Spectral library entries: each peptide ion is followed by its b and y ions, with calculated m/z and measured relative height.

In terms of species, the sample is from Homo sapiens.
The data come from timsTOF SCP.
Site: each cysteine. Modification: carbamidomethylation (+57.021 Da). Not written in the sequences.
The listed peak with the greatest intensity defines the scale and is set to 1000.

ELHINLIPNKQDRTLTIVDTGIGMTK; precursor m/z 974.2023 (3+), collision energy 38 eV
m/z 380.193 relInt 210 annotation b3
m/z 436.222 relInt 673 annotation y4
m/z 493.277 relInt 556 annotation b4
m/z 707.376 relInt 444 annotation y7
m/z 833.488 relInt 376 annotation b7
m/z 939.012 relInt 574 annotation y17 2+
m/z 1044.560 relInt 1000 annotation y19 2+
m/z 1135.603 relInt 216 annotation y11

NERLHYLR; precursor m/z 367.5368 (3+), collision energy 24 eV
m/z 288.203 relInt 636 annotation y2
m/z 294.666 relInt 340 annotation y4 2+
m/z 325.672 relInt 31 annotation b5 2+
m/z 351.208 relInt 577 annotation y5 2+
m/z 400.194 relInt 306 annotation b3
m/z 429.259 relInt 464 annotation y6 2+
m/z 451.266 relInt 1000 annotation y3
m/z 493.780 relInt 302 annotation y7 2+
m/z 513.278 relInt 213 annotation b4
m/z 588.325 relInt 471 annotation y4
m/z 650.337 relInt 234 annotation b5
m/z 701.409 relInt 340 annotation y5

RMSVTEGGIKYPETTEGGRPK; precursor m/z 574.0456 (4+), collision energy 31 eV
m/z 288.152 relInt 1000 annotation b5 2+
m/z 372.704 relInt 789 annotation y7 2+
m/z 375.181 relInt 472 annotation b3
m/z 457.288 relInt 217 annotation y4
m/z 474.249 relInt 517 annotation b4
m/z 514.310 relInt 272 annotation y5
m/z 611.816 relInt 250 annotation b11 2+
m/z 617.807 relInt 444 annotation y11 2+
m/z 643.352 relInt 544 annotation y6
m/z 724.864 relInt 433 annotation b13 2+
m/z 744.400 relInt 372 annotation y7
m/z 845.448 relInt 344 annotation y8

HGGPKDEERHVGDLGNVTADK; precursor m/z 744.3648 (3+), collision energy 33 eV
m/z 195.088 relInt 1000 annotation b2
m/z 434.225 relInt 737 annotation y4
m/z 533.293 relInt 610 annotation y5
m/z 572.268 relInt 915 annotation b10 2+
m/z 592.284 relInt 704 annotation b6
m/z 621.802 relInt 848 annotation b11 2+
m/z 721.326 relInt 483 annotation b7
m/z 792.879 relInt 924 annotation b15 2+
m/z 817.441 relInt 339 annotation y8
m/z 820.405 relInt 788 annotation y15 2+
m/z 849.901 relInt 805 annotation b16 2+
m/z 877.919 relInt 652 annotation y16 2+
m/z 899.435 relInt 644 annotation b17 2+
m/z 949.959 relInt 805 annotation b18 2+
m/z 985.477 relInt 322 annotation b19 2+
m/z 990.493 relInt 627 annotation y18 2+
m/z 1019.003 relInt 695 annotation y19 2+
m/z 1042.991 relInt 771 annotation b20 2+
m/z 1047.514 relInt 839 annotation y20 2+

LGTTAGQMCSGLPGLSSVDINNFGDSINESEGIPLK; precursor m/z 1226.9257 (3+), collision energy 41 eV
m/z 357.250 relInt 840 annotation y3
m/z 470.334 relInt 915 annotation y4
m/z 501.267 relInt 766 annotation b6
m/z 867.421 relInt 479 annotation y16 2+
m/z 920.396 relInt 574 annotation b9
m/z 986.515 relInt 1000 annotation y9
m/z 1177.534 relInt 766 annotation b12

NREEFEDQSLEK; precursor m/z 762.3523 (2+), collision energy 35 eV
m/z 389.239 relInt 803 annotation y3
m/z 476.271 relInt 401 annotation y4
m/z 604.330 relInt 395 annotation y5
m/z 920.374 relInt 1000 annotation b7
m/z 995.468 relInt 717 annotation y8
m/z 1048.433 relInt 257 annotation b8
m/z 1248.549 relInt 428 annotation b10

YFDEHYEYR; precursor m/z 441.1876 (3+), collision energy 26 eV
m/z 338.182 relInt 378 annotation y2
m/z 384.177 relInt 1000 annotation y5 2+
m/z 448.698 relInt 244 annotation y6 2+
m/z 467.225 relInt 312 annotation y3
m/z 506.212 relInt 814 annotation y7 2+
m/z 579.746 relInt 830 annotation y8 2+
m/z 630.288 relInt 606 annotation y4
m/z 692.267 relInt 178 annotation b5
m/z 767.347 relInt 440 annotation y5
m/z 896.390 relInt 295 annotation y6
m/z 984.373 relInt 114 annotation b7
m/z 1011.417 relInt 74 annotation y7